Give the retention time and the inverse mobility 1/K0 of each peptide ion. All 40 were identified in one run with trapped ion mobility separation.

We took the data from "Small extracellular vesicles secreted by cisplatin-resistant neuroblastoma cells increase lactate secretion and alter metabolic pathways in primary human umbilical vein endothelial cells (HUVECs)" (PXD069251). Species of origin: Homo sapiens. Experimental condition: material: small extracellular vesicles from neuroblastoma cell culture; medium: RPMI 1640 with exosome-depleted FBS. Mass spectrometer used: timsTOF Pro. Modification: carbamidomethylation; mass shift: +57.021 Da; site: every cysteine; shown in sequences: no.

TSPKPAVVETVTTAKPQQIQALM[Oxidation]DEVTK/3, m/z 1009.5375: 33.8 min, 1/K0 1.064
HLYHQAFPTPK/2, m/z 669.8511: 14.0 min, 1/K0 0.992
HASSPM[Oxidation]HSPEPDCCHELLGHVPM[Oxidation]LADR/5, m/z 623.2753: 24.5 min, 1/K0 0.937
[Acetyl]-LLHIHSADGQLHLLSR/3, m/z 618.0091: 34.9 min, 1/K0 0.881
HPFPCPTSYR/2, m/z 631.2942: 17.1 min, 1/K0 0.921
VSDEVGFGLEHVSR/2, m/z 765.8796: 26.2 min, 1/K0 1.051
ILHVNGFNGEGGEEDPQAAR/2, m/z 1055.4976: 22.8 min, 1/K0 1.159
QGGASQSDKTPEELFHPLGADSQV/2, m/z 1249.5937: 34.9 min, 1/K0 1.251
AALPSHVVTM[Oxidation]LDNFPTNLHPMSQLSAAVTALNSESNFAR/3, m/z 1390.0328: 52.6 min, 1/K0 1.335
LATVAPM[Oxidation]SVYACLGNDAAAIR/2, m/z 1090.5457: 41.6 min, 1/K0 1.239
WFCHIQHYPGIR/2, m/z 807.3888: 23.7 min, 1/K0 1.095
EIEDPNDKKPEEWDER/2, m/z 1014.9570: 15.9 min, 1/K0 1.110
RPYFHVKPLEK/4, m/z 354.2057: 13.7 min, 1/K0 0.726
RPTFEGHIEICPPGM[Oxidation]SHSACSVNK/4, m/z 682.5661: 20.9 min, 1/K0 0.949
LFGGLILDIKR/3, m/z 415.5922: 40.9 min, 1/K0 0.771
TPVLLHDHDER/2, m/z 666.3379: 11.2 min, 1/K0 0.991
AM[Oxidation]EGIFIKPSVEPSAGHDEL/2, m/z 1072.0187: 33.2 min, 1/K0 1.201
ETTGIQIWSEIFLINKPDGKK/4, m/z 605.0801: 49.1 min, 1/K0 0.855
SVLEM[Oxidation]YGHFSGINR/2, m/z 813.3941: 29.1 min, 1/K0 1.070
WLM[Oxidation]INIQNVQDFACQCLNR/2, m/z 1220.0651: 52.2 min, 1/K0 1.283
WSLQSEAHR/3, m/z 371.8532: 15.5 min, 1/K0 0.702
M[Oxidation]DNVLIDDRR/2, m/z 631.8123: 14.9 min, 1/K0 0.930
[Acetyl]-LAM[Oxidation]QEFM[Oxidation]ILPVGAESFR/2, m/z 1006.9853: 51.0 min, 1/K0 1.159
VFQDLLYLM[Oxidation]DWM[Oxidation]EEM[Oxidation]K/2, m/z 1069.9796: 50.3 min, 1/K0 1.217
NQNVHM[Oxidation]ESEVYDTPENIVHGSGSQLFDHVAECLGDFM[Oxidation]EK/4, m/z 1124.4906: 47.2 min, 1/K0 1.043
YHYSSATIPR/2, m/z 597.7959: 14.3 min, 1/K0 0.908
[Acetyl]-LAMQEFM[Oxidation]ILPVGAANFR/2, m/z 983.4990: 56.4 min, 1/K0 1.172
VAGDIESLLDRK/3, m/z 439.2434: 30.8 min, 1/K0 0.790
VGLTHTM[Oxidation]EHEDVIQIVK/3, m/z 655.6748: 24.1 min, 1/K0 0.933
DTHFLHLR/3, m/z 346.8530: 18.1 min, 1/K0 0.694
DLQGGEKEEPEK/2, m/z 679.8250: 9.5 min, 1/K0 0.950
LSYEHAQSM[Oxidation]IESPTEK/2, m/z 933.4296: 17.8 min, 1/K0 1.111
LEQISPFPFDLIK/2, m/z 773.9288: 55.0 min, 1/K0 1.017
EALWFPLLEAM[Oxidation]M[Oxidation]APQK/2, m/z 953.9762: 53.3 min, 1/K0 1.148
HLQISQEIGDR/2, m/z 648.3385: 17.9 min, 1/K0 0.936
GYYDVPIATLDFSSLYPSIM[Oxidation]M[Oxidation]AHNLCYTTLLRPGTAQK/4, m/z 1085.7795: 54.9 min, 1/K0 1.185
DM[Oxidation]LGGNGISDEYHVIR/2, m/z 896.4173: 27.6 min, 1/K0 1.090
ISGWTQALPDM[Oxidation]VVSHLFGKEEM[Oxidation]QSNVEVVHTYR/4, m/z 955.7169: 44.8 min, 1/K0 1.119
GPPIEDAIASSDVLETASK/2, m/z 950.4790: 40.9 min, 1/K0 1.147
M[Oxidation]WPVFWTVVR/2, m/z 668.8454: 50.7 min, 1/K0 0.942